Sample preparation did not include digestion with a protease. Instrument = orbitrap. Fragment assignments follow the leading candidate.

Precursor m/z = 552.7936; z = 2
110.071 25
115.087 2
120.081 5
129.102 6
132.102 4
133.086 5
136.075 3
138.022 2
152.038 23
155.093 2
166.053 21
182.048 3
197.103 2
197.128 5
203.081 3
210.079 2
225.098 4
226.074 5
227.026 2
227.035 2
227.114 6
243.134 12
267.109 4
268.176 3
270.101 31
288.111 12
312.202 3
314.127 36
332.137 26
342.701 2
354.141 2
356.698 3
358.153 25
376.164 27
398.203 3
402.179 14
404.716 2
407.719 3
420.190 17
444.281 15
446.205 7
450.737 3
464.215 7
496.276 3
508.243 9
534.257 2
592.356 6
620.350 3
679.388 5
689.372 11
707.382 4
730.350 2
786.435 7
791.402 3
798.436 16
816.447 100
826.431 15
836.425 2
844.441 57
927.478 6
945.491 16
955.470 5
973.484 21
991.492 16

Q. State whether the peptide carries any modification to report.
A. Nope.

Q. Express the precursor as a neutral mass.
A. Evaluating 2 × (m/z − 1.00728) gives 1103.573 Da.

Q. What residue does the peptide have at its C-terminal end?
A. Leucine or isoleucine, L/I.

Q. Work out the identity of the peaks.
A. y(1) +L (132.10), y(3) +HE (398.20), b(5) (620.35), b(6) +S (707.38), b(7) +H (844.44), b(8) +E (973.48), y(2)-H2O (243.13), b(2)-NH3 (227.11), b(6)-H2O (689.37), b(7)-H2O (826.43), b(8)-H2O (955.47), a(5) (592.36), a(6) (679.39), a(7) (816.45), a(8) (945.49), internal SHE (354.14), Imm-H (110.07), Imm-F (120.08)

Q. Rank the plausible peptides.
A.
* SRKTFSHEL 95%

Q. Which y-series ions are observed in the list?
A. y1 and y3.